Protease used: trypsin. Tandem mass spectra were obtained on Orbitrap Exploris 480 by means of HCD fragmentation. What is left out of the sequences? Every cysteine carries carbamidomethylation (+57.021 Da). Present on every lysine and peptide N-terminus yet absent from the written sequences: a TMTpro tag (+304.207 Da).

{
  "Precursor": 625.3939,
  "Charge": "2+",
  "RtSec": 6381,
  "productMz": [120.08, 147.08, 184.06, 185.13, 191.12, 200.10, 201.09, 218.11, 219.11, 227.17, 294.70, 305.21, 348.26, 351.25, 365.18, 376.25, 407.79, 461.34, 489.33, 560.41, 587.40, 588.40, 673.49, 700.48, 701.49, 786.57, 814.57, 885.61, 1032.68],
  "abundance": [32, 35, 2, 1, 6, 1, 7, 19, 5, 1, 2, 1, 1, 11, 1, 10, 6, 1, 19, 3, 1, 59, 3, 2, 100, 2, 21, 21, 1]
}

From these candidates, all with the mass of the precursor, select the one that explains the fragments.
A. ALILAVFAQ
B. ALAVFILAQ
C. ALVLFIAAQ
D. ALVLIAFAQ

(D)

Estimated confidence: 99%
Fragment ions: imm F at 120.08; y1+ at 147.08; int IA at 185.13; int AF-CO at 191.12; y2-H2O+ at 200.10; y2-NH3+ at 201.09; y2+ at 218.11; int AF at 219.11; int LI at 227.17; intact tag at 305.21; a1+ at 348.26; y3+ at 365.18; b1+ at 376.25; a2+ at 461.34; b2+ at 489.33; a3+ at 560.41; b3+ at 588.40; a4+ at 673.49; b4+ at 701.49; a5+ at 786.57; b5+ at 814.57; b6+ at 885.61; b7+ at 1032.68